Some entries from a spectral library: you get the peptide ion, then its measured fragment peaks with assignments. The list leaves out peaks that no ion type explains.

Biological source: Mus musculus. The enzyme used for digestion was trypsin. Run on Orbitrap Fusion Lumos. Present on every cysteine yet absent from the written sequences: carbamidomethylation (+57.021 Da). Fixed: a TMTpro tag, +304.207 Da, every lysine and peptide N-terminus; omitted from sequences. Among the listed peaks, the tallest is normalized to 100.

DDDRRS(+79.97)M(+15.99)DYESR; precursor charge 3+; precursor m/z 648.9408
	158.092 14 = y1-NH3+
	175.119 57 = y1+
	262.151 100 = y2+
	305.214 13 = intact tag
	420.241 18 = b1+
	535.268 39 = b2+
	554.257 60 = y4+
	599.272 18 = y9-H3PO4++
	627.607 17 = precursor-CH4SO+++
	632.284 15 = b3-H2O+
	669.284 13 = y5+
	885.338 14 = y7-H3PO4+
Match confidence: near certain